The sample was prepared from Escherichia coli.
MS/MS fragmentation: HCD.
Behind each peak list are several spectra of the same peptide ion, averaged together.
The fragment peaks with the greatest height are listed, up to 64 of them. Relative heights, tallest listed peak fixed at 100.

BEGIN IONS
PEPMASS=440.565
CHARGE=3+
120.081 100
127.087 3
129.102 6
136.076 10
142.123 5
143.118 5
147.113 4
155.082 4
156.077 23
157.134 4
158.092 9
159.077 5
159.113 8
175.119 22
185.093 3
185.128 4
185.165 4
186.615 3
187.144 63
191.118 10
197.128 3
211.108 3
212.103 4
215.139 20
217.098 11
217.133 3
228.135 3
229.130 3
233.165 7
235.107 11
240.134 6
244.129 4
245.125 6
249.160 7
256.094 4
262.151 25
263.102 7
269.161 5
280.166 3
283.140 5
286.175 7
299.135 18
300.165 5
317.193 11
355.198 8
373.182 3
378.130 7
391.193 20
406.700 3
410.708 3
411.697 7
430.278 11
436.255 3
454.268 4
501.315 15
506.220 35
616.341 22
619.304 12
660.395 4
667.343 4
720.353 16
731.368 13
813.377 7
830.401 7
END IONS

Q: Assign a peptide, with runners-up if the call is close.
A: TLASVQTLDESR
Match confidence: 99%

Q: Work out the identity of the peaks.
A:
y1	175.119
y2	262.151
y3	391.193
y4	506.220
y5	619.304
y6	720.353
b2	215.139
b3	286.175
y1-NH3	158.092
y2-NH3	245.125
y3-H2O	373.182
y7-H2O	830.401
b2-H2O	197.128
b4-H2O	355.198
b5-H2O	454.268
a2	187.144